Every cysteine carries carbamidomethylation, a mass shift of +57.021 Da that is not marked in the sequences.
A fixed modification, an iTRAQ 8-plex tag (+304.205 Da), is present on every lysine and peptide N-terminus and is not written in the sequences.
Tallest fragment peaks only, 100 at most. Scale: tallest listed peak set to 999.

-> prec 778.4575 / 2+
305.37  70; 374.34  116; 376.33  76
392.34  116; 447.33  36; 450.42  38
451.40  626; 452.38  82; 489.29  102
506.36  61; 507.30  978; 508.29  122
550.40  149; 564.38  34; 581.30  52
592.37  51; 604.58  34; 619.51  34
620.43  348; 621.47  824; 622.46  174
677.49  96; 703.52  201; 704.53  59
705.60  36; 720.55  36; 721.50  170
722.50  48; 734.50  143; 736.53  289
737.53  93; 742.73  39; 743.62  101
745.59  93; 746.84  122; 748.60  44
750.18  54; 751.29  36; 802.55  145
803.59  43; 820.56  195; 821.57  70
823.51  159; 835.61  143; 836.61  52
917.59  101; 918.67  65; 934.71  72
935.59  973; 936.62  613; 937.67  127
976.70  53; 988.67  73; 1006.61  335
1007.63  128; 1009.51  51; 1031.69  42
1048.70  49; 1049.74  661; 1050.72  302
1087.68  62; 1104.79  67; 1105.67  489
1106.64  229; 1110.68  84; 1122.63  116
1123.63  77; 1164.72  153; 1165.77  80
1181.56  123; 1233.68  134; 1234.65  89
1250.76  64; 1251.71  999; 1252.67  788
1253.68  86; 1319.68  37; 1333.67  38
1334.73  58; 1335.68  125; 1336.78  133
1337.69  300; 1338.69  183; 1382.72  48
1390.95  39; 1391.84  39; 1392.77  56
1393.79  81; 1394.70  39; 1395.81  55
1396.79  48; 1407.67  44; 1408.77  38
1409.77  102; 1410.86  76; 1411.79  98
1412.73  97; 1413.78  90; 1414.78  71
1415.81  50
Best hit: SDLTVDAVK
Match confidence: confident, 99%
Modified residues: only the fixed ones
Explained intensity: 60%
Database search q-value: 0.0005
Source protein: Ribosomal RNA processing 12 (Rrp12, M0R3M8)
Position in protein: 49-57
Precursor neutral mass: 1554.900 Da
Peak identities: 507.30 -> b2, 935.59 -> b6, 621.47 -> y3, 1049.74 -> y7, 451.40 -> y1, 936.62 -> y6, 1105.67 -> b8, 620.43 -> b3, 1006.61 -> b7, 1050.72 -> y7 13C, 736.53 -> y4, 1106.64 -> b8 13C, 703.52 -> b4-H2O, 820.56 -> b5, 622.46 -> y3 13C, 721.50 -> b4, 1164.72 -> y8, 550.40 -> y2, 802.55 -> b5-H2O, 835.61 -> y5, 1007.63 -> b7 13C, 937.67 -> y6 13C, 508.29 -> b2 13C, 392.34 -> b1, 489.29 -> b2-H2O, 917.59 -> b6-H2O, 737.53 -> y4 13C, 452.38 -> y1 13C, 1165.77 -> y8 13C, 988.67 -> b7-H2O, 821.57 -> b5 13C, 1087.68 -> b8-H2O, 704.53 -> b4-H2O 13C, 836.61 -> y5 13C, 592.37 -> a3, 722.50 -> b4 13C, 803.59 -> b5-H2O 13C, 1031.69 -> y7-H2O

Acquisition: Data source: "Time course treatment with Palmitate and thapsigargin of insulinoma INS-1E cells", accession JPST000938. The sample material stems from Rattus rattus. Sample details: material: INS-1E insulinoma cells; strain: INS-1E. The protein sample was treated with trypsin for digestion. Instrument and fragmentation method: LTQ Orbitrap Velos, CID. Fragment m/z values are accurate only to about 0.5.